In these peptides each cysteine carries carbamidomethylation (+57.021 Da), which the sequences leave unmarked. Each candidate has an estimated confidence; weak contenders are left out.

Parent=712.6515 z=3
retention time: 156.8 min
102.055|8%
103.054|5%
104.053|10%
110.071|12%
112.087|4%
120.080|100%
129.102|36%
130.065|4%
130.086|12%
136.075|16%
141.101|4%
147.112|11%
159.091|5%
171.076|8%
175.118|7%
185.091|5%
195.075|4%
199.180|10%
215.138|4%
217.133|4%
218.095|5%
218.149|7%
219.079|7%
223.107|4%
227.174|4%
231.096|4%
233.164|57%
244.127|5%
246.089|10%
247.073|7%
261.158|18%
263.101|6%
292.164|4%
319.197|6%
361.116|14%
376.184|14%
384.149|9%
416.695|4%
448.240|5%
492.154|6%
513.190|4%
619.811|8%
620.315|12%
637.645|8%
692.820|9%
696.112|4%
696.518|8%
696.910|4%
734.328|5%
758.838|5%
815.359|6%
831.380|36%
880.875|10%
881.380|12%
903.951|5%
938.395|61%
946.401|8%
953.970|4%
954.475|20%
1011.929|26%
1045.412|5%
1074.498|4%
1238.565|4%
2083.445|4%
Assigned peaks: 147.112 = y1 +K; 218.149 = y2 +A; 319.197 = y3 +T; 448.240 = y4 +E; 734.328 = y7 +GND; 831.380 = y8 +P; 946.401 = y9 +D; 1074.498 = y10 +K; 692.820 = y12 2+ +FY; 815.359 = y14 2+ +NM; 880.875 = y15 2+ +M; 938.395 = y16 2+ +D; 1011.929 = y17 2+ +F; 261.158 = b2 +LF; 376.184 = b3 +D; 129.102 = y1-H2O; 130.086 = y1-NH3; 1045.412 = b8-NH3; 233.164 = a2; 218.095 = int(MN-CO); 219.079 = int(DM-CO); 231.096 = int(ET); 244.127 = int(KD); 246.089 = int(MN); 247.073 = int(DM); 263.101 = int(FD); 292.164 = int(YK); 361.116 = int(DMN); 384.149 = int(DPGN); 492.154 = int(DMNM); 513.190 = int(PGNDE); 102.055 = Imm-E; 104.053 = Imm-M; 120.080 = Imm-F; 136.075 = Imm-Y; 881.380 = y15 2+ 13C
Candidate peptides:
1. LFDMNMFYKDPGNDETAK (99%)
Calculated monoisotopic mass: 2134.9340 Da
Error: -0.6 ppm
Share of listed intensity explained: 77%
Cleavages seen: 13 of 17
Protein match: NADH dehydrogenase [ubiquinone] 1 alpha subcomplex subunit 10, mitochondrial (bma-nuo-4, A0A0H5SNW0)
Location: 136-153
Species: Brugia malayi
Precursor neutral mass: 2134.933 Da
Stretches of unproven order: N5-M6, F7-Y8, G12-D14

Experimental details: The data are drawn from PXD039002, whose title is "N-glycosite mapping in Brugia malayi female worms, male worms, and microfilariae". Sample: Brugia malayi. The sample: material: whole worms; time: adult male; treatment: PNGase F deglycosylation in 18O water; extract: total tryptic peptides (no enrichment). Digestion: trypsin. MS used: Q Exactive.